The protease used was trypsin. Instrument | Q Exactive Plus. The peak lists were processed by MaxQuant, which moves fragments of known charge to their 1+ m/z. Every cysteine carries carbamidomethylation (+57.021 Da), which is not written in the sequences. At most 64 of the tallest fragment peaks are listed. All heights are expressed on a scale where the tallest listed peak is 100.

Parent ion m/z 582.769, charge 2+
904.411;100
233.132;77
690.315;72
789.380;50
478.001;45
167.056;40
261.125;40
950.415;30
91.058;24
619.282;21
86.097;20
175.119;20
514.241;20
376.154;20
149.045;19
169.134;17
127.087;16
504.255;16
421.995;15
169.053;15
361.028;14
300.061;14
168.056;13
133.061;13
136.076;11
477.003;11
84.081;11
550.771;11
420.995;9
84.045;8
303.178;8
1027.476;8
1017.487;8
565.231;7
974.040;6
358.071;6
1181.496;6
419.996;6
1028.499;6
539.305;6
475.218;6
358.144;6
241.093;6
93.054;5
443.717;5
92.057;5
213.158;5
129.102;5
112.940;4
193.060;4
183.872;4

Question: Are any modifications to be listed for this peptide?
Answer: Yes, the peptide bears oxidation on M1.

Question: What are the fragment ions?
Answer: 175.119 -> y1+, 303.178 -> y3+, 504.255 -> y5+, 619.282 -> y6+, 690.315 -> y7+, 789.380 -> y8+, 904.411 -> y9+, 1017.487 -> y10+, 261.125 -> b2+, 376.154 -> b3+, 475.218 -> b4+, 358.144 -> b3-H2O+, 233.132 -> a2+, 550.771 -> parent-CH4SO++, 86.097 -> imm L/I

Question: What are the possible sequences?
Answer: M(+15.99)LDVADNSGAR 99%

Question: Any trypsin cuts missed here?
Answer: Missed cleavages: none.

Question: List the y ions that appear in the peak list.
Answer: y1, y3, y5, y6, y7, y8, y9 and y10.